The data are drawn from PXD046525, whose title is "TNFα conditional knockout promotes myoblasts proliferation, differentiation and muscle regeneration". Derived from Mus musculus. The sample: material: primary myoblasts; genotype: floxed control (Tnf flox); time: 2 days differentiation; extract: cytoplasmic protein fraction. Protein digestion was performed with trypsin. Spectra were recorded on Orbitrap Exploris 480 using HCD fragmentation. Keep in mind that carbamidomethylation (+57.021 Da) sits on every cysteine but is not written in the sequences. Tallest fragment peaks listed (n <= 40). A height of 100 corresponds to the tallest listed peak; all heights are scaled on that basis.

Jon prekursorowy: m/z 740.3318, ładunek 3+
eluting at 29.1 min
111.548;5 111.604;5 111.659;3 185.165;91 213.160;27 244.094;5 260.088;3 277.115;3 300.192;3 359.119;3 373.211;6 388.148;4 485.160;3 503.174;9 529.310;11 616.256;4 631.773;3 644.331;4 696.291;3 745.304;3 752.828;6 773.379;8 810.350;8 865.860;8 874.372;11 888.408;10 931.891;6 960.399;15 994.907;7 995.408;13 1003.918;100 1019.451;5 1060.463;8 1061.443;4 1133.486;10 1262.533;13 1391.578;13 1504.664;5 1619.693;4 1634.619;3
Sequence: VISGDQDLEENMDEDRPEK 0.99
PTMs: none | Elemental formula: C89H143N25O39S | Calculated mass: 2217.9696 Da | Precursor mass error: +1.8 ppm | Matched intensity: 91% | Bonds covered: 16 of 18 | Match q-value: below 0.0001
Annotation:
  1003.92 y17++
  185.17 a2
  213.16 b2
  960.40 y16++
  1262.53 y10
  1391.58 y11
  995.41 y17-NH3++
  529.31 y4
  874.37 y14++
  1133.49 y9
  888.41 y7
  810.35 y13++
  865.86 y14-NH3++
  1060.46 y18++
  773.38 y6
  994.91 y17-H2O++
  931.89 y15++
  373.21 y3
  752.83 y12++
  1019.45 y8
  244.09 internal DQ
  1504.66 y12
  644.33 y5
  1619.69 y13
  388.15 internal SGDQ
  696.29 y11++
  260.09 internal SGD
  300.19 b3
  359.12 internal DQD
  631.77 y10++